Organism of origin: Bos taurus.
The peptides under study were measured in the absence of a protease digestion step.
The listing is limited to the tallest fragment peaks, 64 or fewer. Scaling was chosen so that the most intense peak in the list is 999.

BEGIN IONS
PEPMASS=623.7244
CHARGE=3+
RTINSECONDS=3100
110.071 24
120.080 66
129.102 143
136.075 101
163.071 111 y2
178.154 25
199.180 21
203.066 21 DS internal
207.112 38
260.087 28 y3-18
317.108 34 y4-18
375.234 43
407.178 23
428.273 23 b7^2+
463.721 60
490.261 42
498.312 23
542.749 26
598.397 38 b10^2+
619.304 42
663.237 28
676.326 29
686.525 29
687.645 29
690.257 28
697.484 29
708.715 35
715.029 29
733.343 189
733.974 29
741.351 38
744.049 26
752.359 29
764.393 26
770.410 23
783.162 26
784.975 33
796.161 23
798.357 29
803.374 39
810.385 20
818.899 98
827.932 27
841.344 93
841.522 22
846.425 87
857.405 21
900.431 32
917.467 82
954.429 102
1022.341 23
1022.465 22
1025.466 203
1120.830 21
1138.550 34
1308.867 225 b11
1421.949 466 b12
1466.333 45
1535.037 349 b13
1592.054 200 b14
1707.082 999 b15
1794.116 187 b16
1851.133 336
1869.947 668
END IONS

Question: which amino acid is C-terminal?
That is glycine (G).

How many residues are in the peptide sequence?
17 residues long.

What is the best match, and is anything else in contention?
(ac)-TSRKKVLLKVIILGDSG
Confidence: almost certain, 99%

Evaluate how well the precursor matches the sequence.
Error +2.9 ppm vs. calculated m/z 623.7226.